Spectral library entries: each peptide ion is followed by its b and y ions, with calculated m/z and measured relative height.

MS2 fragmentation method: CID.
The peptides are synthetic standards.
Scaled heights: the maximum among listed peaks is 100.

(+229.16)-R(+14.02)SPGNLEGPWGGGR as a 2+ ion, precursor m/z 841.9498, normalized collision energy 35
289.162: 3 [y3]
343.672: 3 [y7++]
346.183: 2 [y4]
400.287: 17 [b1]
408.193: 3 [y8++]
464.735: 3 [y9++]
487.319: 12 [b2]
499.285: 5 [b7++]
521.757: 5 [y10++]
527.796: 2 [b8++]
532.263: 2 [y5]
550.268: 2 [y11++]
576.322: 18 [b9++]
584.372: 8 [b3]
598.794: 3 [y12++]
629.315: 7 [y6]
641.393: 15 [b4]
642.310: 2 [y13++]
669.362: 17 [b10++]
686.337: 100 [y7]
697.873: 8 [b11++]
726.383: 15 [b12++]
754.894: 21 [b13++]
755.436: 20 [b5]
815.379: 7 [y8]
868.520: 9 [b6]
928.464: 12 [y9]
997.563: 82 [b7]
1042.506: 5 [y10]
1054.584: 14 [b8]
1099.528: 7 [y11]
1151.637: 4 [b9]
1196.581: 36 [y12]
1283.613: 32 [y13]
1337.716: 5 [b10]
1394.738: 5 [b11]
1451.759: 7 [b12]
1508.781: 16 [b13]

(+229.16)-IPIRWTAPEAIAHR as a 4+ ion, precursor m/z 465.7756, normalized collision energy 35
156.593: 1 [y2++]
175.119: 5 [y1]
192.111: 3 [y3++]
248.653: 10 [y4++]
284.172: 8 [y5++]
312.178: 11 [y2]
343.254: 2 [b1]
355.250: 2 [b4++]
383.215: 48 [y3]
384.537: 10 [y10+++]
397.219: 11 [y7++]
436.570: 3 [y11+++]
440.307: 3 [b2]
448.289: 4 [b5++]
483.262: 1 [y9++]
496.299: 23 [y4]
498.813: 4 [b6++]
506.616: 2 [y13+++]
534.332: 40 [b7++]
553.391: 2 [b3]
562.661: 3 [b13+++]
567.336: 14 [y5]
576.301: 1 [y10++]
647.379: 71 [b9++]
682.898: 100 [b10++]
696.379: 3 [y6]
739.440: 12 [b11++]
774.959: 2 [b12++]

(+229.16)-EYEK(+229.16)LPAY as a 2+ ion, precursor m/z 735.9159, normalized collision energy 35
253.118: 1 [y2]
350.171: 9 [y3]
359.213: 13 [b1]
463.255: 2 [y4]
504.792: 59 [b4++]
522.276: 7 [b2]
556.813: 1 [y7++]
561.334: 80 [b5++]
609.860: 21 [b6++]
645.379: 100 [b7++]
651.319: 18 [b3]
820.513: 15 [y5]
949.556: 7 [y6]
1008.577: 10 [b4]
1112.619: 14 [y7]
1121.661: 27 [b5]

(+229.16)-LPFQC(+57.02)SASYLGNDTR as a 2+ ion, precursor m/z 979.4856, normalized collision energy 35
276.167: 8 [y2]
343.254: 29 [b1]
391.194: 1 [y3]
440.307: 2 [b2]
505.237: 3 [y4]
562.258: 9 [y5]
587.375: 5 [b3]
675.342: 8 [y6]
686.302: 1 [y12++]
715.434: 8 [b4]
808.362: 15 [y14++]
838.405: 9 [y7]
875.465: 6 [b5]
925.437: 15 [y8]
962.497: 6 [b6]
996.474: 8 [y9]
1033.534: 8 [b7]
1083.506: 13 [y10]
1120.566: 7 [b8]
1243.537: 18 [y11]
1283.629: 8 [b9]
1371.596: 7 [y12]
1396.713: 12 [b10]
1453.735: 5 [b11]
1518.664: 4 [y13]
1567.778: 3 [b12]
1615.717: 100 [y14]
1682.805: 46 [b13]
1783.852: 4 [b14]